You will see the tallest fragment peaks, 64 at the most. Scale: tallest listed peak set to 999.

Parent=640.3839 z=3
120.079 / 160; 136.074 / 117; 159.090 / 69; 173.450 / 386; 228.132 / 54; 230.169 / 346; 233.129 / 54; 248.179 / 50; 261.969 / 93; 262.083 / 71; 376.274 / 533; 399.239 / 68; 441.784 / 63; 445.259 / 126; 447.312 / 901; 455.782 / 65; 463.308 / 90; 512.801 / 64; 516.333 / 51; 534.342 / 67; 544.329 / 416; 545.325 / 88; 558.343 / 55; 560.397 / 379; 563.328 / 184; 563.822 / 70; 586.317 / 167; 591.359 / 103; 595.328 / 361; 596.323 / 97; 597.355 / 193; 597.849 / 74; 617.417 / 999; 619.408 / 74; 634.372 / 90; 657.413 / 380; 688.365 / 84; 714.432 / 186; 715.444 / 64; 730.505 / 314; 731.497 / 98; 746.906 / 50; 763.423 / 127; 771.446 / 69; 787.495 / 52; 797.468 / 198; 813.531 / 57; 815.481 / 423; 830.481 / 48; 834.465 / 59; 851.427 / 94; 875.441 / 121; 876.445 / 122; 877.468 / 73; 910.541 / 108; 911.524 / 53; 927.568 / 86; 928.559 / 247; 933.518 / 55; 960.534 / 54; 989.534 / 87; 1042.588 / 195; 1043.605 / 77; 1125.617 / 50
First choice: (+229.16)-TNVIGTLNM(+15.99)LGLAK(+229.16)
Certainty: 99%
Runners-up: none
Modifications: a TMT 6/10/11-plex tag on the N-terminus, oxidation on M9 and a TMT 6/10/11-plex tag on K14
Cleavages seen: 11 of 13
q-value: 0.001
Precursor neutral mass: 1918.130 Da
Fragment assignments:
  617.42 y_4
  447.31 y_2
  376.27 y_1
  815.48 b_6
  544.33 b_3
  657.41 b_4
  560.40 y_3
  230.17 intact tag
  730.51 y_5
  928.56 b_7
  797.47 b_6-H2O
  714.43 b_5
  445.26 b_2
  910.54 b_7-H2O
  634.37 prec-H2O³⁺
  262.08 internal NM(+15.99)
  228.13 internal LN
  516.33 a_3

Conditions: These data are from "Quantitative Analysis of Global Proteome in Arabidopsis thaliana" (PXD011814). Organism(s): Arabidopsis thaliana. Sample details: material: seedling. Enzymatic digestion was performed using trypsin. Fragmentation by HCD; spectra measured on Q Exactive.